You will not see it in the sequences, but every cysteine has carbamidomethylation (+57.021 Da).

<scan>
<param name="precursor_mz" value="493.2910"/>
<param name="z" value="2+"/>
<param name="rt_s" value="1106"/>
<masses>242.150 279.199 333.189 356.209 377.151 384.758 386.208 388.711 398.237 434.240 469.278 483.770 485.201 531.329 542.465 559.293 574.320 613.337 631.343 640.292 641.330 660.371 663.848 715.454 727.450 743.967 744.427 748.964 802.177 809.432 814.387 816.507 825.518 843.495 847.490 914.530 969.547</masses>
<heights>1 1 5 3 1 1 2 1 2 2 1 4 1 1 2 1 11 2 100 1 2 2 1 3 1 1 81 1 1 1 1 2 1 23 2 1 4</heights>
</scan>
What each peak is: 242.150 (b3), 386.208 (y4-H2O), 469.278 (b6), 574.320 (y6), 613.337 (y7-H2O), 631.343 (y7), 744.427 (y8), 843.495 (y9), 914.530 (y10)
Candidate: AAVLGGLAGEK
Chance of being right: 0.99
Theoretical neutral mass: 984.5604 Da
Error: +7.1 ppm
Matched intensity: 81%
Backbone bonds with an ion: 6 of 10
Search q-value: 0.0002
Observed mass: 984.567 Da

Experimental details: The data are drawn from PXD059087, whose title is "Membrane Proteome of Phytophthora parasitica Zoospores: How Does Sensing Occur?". Origin (species): Phytophthora nicotianae. Experimental condition: material: zoospore flagella membrane fraction; time: zoospore stage; medium: V8 liquid medium, then 2% water agar for 7 days, zoospores released in water; extract: membrane-enriched (Mem-PER), SDS-PAGE gel band in-gel tryptic digest. The proteins were cleaved with trypsin. MS used: timsTOF Pro.